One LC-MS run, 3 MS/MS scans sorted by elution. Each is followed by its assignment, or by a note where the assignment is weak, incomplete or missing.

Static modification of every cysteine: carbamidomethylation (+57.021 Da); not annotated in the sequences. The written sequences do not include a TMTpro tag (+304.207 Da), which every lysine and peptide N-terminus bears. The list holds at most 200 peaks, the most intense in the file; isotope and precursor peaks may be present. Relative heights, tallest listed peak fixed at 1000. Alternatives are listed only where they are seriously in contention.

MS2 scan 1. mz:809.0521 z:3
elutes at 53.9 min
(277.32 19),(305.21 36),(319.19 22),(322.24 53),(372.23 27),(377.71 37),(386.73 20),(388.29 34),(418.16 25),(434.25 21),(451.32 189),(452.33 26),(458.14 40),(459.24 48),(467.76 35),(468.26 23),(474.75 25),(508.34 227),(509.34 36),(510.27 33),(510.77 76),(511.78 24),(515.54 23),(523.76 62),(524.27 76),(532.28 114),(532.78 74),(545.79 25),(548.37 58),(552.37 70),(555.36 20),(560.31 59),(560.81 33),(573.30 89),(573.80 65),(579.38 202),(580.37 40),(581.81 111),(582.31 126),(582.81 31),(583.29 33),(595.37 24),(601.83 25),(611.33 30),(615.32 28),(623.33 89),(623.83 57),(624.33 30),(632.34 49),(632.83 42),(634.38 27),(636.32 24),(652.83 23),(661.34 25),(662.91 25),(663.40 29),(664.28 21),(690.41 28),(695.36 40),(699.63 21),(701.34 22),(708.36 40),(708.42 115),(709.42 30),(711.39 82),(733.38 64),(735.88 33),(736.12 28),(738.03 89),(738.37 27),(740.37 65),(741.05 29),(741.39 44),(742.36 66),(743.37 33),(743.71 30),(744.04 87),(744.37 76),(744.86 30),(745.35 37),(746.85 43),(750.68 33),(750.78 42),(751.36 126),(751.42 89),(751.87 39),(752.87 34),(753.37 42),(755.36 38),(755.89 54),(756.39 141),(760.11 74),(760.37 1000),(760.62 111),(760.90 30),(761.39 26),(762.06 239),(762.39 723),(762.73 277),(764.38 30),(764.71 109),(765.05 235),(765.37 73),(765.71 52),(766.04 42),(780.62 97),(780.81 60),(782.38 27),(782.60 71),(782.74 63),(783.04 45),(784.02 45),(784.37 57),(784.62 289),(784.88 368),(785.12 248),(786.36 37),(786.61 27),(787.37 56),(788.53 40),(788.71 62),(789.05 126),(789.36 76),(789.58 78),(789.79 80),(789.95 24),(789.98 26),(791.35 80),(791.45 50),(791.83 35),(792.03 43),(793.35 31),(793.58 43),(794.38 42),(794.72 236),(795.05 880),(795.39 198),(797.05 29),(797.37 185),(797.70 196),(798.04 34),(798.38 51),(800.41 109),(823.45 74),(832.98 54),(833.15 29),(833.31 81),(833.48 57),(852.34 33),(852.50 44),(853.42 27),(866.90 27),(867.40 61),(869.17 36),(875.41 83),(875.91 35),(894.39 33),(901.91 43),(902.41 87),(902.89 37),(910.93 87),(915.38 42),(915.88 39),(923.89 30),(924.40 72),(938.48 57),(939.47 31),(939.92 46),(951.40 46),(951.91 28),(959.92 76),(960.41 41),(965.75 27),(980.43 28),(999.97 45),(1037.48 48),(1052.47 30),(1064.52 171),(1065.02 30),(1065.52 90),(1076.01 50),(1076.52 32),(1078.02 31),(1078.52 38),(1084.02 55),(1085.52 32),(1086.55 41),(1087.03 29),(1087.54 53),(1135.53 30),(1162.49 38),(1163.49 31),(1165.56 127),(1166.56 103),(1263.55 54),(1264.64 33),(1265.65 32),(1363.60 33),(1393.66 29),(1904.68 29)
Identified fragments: none made
Proposed peptide: none found

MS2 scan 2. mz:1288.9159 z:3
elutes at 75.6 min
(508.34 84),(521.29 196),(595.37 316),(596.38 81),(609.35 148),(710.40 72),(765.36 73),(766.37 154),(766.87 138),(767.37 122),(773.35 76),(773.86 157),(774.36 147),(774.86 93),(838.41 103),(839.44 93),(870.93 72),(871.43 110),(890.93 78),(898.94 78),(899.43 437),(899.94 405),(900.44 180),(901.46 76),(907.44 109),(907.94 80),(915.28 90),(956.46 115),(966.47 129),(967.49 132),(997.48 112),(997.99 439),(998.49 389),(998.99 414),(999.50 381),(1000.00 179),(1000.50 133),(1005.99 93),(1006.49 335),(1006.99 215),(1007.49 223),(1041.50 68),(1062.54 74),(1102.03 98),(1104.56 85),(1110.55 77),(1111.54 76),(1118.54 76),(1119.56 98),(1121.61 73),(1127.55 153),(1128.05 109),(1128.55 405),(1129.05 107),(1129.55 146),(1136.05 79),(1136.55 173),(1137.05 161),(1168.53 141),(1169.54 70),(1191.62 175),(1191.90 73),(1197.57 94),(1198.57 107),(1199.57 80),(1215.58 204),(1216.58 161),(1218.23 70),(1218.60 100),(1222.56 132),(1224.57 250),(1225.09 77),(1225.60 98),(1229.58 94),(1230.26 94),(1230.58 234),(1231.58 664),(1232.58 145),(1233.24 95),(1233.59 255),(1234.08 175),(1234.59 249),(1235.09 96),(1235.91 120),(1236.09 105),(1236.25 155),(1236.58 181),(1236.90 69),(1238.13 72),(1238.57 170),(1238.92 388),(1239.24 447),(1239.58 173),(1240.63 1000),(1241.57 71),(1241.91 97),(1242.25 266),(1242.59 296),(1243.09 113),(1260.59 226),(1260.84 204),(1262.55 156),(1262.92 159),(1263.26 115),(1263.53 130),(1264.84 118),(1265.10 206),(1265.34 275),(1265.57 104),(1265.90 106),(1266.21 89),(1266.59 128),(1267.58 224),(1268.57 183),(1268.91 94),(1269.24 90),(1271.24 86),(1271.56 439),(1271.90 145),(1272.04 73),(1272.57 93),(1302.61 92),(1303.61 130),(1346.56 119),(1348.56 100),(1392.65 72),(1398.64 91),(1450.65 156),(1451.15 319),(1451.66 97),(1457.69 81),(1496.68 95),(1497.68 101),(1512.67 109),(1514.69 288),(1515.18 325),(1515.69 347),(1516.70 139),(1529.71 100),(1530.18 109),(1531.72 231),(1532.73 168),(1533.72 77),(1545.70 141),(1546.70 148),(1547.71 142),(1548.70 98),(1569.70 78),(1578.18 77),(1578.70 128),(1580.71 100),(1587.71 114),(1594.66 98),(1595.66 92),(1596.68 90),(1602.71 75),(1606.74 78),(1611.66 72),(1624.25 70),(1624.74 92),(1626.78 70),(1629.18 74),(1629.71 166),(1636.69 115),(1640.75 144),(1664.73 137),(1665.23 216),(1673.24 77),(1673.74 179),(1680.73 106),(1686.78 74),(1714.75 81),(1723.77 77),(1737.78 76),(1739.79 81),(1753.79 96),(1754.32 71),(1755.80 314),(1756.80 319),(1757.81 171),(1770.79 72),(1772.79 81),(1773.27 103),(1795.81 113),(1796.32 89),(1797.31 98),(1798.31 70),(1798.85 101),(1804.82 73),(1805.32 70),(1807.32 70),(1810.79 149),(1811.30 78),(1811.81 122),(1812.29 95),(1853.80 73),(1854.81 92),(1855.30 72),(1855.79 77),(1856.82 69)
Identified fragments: none made
Proposed peptide: unknown

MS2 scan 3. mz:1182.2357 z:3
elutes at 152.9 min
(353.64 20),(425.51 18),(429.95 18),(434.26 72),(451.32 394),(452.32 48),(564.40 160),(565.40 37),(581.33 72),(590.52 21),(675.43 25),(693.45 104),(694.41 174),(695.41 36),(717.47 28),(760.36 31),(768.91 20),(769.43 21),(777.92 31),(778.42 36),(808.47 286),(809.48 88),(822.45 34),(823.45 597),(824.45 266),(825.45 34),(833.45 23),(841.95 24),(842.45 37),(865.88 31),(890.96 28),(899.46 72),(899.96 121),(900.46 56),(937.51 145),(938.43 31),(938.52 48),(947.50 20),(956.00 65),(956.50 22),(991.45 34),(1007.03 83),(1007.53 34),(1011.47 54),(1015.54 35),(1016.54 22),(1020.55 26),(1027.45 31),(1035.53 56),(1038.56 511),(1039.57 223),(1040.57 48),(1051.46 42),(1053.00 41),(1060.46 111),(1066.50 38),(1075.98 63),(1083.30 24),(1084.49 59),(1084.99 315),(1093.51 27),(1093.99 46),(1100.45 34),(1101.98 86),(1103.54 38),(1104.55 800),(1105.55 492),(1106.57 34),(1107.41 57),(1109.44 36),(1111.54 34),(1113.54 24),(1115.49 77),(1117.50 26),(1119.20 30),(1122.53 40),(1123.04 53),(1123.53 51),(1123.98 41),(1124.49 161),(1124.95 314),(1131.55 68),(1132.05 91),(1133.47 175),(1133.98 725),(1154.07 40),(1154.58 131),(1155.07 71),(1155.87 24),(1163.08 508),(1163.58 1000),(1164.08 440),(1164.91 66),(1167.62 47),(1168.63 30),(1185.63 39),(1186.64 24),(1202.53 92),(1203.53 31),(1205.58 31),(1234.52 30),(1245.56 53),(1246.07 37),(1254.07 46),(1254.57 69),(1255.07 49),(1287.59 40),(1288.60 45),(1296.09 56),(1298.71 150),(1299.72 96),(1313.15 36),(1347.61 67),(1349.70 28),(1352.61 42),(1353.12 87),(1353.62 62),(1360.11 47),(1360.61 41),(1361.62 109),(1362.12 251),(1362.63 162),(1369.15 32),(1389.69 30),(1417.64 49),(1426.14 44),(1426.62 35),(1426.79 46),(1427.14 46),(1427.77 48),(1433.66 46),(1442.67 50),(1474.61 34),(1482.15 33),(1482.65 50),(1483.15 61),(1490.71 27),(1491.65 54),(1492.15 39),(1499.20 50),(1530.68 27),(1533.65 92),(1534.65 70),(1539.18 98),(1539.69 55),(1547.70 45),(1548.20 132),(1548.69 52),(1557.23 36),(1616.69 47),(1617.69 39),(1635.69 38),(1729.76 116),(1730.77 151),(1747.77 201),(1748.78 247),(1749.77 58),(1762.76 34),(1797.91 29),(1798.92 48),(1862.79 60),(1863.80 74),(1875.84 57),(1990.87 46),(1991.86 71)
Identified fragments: none made
Proposed peptide: no confident match

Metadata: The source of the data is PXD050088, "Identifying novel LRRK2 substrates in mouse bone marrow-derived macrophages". The material is from Mus musculus. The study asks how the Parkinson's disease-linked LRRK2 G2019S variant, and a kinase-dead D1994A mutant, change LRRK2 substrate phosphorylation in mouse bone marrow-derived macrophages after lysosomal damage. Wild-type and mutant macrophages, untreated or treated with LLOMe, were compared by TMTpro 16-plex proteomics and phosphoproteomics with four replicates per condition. Cells lysed in urea buffer, reduced, alkylated, digested with LysC and trypsin, TMTpro 16-plex labelled and pooled. Phosphopeptides enriched by sequential metal oxide affinity chromatography (SMOAC), basic reversed-phase fractionated, analysed on an Orbitrap Eclipse with HCD MS2 or SPS MS3. Enzyme: trypsin. Data were collected with CID fragmentation on Orbitrap Eclipse.